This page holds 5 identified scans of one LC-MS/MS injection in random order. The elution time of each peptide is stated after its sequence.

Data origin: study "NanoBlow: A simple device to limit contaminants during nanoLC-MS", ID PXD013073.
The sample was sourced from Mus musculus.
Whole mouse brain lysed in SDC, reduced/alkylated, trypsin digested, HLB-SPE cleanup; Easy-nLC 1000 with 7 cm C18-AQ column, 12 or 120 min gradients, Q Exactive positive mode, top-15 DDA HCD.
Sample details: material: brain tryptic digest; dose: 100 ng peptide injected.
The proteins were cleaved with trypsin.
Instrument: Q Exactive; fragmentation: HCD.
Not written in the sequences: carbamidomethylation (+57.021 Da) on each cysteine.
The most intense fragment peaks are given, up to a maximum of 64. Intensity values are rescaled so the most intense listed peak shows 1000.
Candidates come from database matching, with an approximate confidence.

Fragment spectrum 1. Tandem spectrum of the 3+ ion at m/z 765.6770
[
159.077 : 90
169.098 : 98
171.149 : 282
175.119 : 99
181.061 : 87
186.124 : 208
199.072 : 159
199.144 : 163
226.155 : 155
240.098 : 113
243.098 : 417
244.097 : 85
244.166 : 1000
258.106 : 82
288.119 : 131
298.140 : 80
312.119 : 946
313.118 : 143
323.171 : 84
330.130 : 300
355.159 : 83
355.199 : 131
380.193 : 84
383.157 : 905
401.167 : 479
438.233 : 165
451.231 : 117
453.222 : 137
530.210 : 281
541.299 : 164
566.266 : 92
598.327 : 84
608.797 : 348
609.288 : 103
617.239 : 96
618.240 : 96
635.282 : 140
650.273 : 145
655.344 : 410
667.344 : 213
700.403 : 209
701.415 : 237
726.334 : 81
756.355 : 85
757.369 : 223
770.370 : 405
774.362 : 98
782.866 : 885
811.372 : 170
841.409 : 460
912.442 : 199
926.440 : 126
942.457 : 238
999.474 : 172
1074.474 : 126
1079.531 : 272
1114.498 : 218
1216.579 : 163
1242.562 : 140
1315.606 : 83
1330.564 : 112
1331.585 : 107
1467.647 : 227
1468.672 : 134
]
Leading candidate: [+42.0106]-AESAESGGPPGAQDSAADGGPAEPK [confident]
Peak labels:
159.077 internal SA
169.098 internal PA
226.155 y2-18
243.098 b2
244.166 y2
258.106 internal AAD
288.119 internal ESA
298.140 internal PAE
312.119 b3-18
323.171 internal PPGA
330.130 b3
355.159 internal GPAE
355.199 y3-18
383.157 b4-18
401.167 b4
451.231 internal PPGAQ
530.210 b5
541.299 y5
617.239 b6
655.344 y7
770.370 y8
782.866 y17(2+)
811.372 y18(2+)
841.409 y9
912.442 y10
999.474 y11
1114.498 y12
1242.562 y13
Recorded at 40.2 min

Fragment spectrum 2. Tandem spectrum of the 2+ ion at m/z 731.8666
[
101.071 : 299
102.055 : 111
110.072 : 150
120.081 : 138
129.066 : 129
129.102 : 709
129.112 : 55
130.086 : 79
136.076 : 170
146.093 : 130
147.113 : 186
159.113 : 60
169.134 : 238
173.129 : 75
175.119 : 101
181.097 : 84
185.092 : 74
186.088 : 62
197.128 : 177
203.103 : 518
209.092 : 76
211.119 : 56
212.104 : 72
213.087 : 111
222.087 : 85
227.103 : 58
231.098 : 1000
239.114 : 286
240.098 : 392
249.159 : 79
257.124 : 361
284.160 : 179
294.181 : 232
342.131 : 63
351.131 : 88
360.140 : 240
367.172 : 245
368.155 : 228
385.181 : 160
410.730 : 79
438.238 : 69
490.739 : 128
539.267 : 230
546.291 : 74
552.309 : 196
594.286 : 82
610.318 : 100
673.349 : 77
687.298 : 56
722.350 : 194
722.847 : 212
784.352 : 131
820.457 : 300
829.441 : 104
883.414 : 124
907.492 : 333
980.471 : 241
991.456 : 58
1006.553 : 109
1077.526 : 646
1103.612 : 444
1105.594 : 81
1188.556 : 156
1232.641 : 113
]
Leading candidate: TEEPVSPLTAYQK [fairly confident]
Peak labels:
101.071 Imm-Q
102.055 Imm-E
129.102 y1-18
130.086 y1-17
136.076 Imm-Y
147.113 y1
203.103 a2
213.087 b2-18
231.098 b2
284.160 internal PVS
342.131 b3-18
360.140 b3
410.730 y7(2+)
438.238 y3
546.291 internal PLTAY
552.309 y10(2+)
610.318 y5
722.350 b7-18
820.457 y7
907.492 y8
1006.553 y9
1103.612 y10
1232.641 y11
Recorded at 50.2 min

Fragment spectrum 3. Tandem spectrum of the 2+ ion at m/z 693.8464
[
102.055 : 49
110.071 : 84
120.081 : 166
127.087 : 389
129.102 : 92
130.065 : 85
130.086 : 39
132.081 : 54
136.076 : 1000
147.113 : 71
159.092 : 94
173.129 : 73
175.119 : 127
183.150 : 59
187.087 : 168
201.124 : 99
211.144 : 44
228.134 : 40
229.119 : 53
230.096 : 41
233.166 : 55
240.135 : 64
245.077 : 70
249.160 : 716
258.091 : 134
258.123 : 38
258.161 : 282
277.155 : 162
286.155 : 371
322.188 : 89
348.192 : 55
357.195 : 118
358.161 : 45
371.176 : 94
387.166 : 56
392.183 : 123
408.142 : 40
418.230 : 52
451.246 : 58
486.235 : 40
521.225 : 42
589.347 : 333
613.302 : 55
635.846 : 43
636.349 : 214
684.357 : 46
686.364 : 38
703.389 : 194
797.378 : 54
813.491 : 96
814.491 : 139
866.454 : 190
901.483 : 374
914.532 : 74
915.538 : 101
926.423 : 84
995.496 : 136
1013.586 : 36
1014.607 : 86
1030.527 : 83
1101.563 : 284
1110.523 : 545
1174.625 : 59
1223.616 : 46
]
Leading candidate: YLDEYNPGIFR [confident]
Peak labels:
102.055 Imm-E
120.081 Imm-F
136.076 Imm-Y
175.119 y1
201.124 internal LD-28
229.119 internal LD
245.077 internal DE
249.160 a2
277.155 b2
322.188 y2
358.161 internal LDE
392.183 b3
408.142 internal DEY
521.225 b4
589.347 y5
686.364 y6-17
703.389 y6
866.454 y7
995.496 y8
1110.523 y9
1223.616 y10
Recorded at 66.4 min

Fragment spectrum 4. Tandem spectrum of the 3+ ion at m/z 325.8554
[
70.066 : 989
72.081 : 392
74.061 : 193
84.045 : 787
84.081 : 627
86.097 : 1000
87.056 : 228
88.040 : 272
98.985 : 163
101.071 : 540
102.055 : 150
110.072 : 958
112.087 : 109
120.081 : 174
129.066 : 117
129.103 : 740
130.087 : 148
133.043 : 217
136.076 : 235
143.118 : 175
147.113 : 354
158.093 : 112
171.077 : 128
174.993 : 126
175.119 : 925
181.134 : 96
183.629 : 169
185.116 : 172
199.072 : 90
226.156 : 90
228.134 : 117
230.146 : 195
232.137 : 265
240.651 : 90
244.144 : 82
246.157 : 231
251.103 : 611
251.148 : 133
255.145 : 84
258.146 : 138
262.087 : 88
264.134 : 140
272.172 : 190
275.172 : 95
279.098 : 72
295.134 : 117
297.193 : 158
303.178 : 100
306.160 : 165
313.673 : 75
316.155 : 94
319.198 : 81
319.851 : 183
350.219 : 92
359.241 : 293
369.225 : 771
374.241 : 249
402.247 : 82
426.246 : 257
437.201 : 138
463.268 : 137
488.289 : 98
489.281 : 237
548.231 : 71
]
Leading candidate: HLVHSVQR [confident]
Peak labels:
72.081 Imm-V
84.045 Imm-Q-17
86.097 Imm-L/I
101.071 Imm-Q
110.072 Imm-H
112.087 Imm-R-17
158.093 y1-17
175.119 y1
244.144 b4(2+)
251.148 b2
303.178 y2
313.673 y5(2+)
319.851 parent-18(3+)
350.219 b3
402.247 y3
489.281 y4
Recorded at 10.9 min

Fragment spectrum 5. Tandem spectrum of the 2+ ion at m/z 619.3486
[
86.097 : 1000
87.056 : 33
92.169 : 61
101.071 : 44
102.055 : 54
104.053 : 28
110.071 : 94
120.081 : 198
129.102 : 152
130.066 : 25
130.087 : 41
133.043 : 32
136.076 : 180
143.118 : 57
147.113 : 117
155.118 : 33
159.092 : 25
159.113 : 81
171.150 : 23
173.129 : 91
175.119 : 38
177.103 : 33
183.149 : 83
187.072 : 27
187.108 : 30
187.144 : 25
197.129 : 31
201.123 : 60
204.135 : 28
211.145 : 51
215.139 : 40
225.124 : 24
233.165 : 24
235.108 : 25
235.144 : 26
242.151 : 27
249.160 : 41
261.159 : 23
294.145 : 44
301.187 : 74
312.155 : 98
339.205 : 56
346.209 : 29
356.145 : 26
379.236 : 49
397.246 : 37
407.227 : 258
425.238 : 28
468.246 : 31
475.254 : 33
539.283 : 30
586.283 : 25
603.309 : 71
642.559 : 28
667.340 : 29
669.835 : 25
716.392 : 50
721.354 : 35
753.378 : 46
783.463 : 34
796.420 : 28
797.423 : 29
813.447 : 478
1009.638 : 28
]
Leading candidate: [-17.0265]-QLSLPLQEAQK [confident]
Peak labels:
86.097 Imm-L/I
101.071 Imm-Q
102.055 Imm-E
129.102 y1-18
130.087 y1-17
147.113 y1
173.129 internal LS-28
183.149 internal LP-28
197.129 a2
201.123 internal LS
211.145 internal LP
225.124 b2
242.151 internal LQ
294.145 b3-18
312.155 b3
339.205 internal PLQ
346.209 y3
397.246 a4
407.227 y7(2+)
425.238 b4
468.246 internal PLQE
475.254 y4
539.283 internal PLQEA
586.283 y5-17
603.309 y5
667.340 internal PLQEAQ
716.392 y6
796.420 y7-17
797.423 y7-17 iso1
813.447 y7
Recorded at 75.4 min